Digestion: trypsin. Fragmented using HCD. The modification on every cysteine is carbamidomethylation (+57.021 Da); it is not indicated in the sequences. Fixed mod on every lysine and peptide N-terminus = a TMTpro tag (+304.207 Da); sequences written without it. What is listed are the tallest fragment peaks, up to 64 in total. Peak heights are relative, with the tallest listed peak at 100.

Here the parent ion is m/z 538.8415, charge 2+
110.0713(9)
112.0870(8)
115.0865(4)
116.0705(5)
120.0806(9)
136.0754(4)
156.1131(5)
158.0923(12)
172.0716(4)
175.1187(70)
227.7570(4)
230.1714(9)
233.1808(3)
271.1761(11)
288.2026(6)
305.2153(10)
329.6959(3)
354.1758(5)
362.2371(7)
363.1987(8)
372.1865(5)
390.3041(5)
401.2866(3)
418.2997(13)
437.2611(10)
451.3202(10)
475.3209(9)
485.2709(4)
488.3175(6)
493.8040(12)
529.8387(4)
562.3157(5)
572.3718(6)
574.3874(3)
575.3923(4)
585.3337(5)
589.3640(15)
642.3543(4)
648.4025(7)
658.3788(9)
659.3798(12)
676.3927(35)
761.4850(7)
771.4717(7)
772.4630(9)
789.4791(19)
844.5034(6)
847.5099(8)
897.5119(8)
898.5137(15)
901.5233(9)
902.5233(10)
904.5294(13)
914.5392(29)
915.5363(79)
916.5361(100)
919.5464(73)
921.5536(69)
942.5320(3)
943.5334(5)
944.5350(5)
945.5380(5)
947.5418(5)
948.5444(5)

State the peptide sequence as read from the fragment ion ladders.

With m/z 538.8415 and charge 2+, the precursor has a neutral mass of 1075.668 Da.

y ladder as read from the C-terminus, with water plus a proton (19.018) as the base:
y1 175.1187: +156.1009 = R
y2 288.2026: +113.0839 = L/I
y3 401.2866: +113.0840 = L/I
y4 488.3175: +87.0309 = S
y6 659.3798: +171.0623 = a gap (could be G + N, in either order)
Going from the last y ion to the whole peptide (MH+): 417.30 = L/I with the terminal +304.21

Take a proton (1.007) as the start and read the b series from the N-terminus:
b1 418.2997: +417.2924 = L/I with the terminal +304.21
b2 475.3209: +57.0212 = G
b3 589.3640: +114.0431 = N
b4 676.3927: +87.0287 = S
b5 789.4791: +113.0864 = L/I
Step from the final b ion to the whole peptide (MH+ - H2O): 269.19 = a gap (could be L/I + R, in either order)

The spectrum is assigned to LGNSLLR, calculated mass 1075.667 Da. Note that the steps do not separate L from I.

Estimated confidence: confident
Peak identities: 112.09 (Imm-R-17); 158.09 (y1-17); 175.12 (y1); 271.18 (y2-17); 288.20 (y2); 305.22 (intact tag); 372.19 (int. GNSL); 390.30 (a1); 401.29 (y3); 418.30 (b1); 475.32 (b2); 488.32 (y4); 529.84 (p-18^2); 585.33 (y5-17); 589.36 (b3); 642.35 (y6-17); 648.40 (a4); 658.38 (b4-18); 659.38 (y6); 676.39 (b4); 761.49 (a5); 771.47 (b5-18); 789.48 (b5)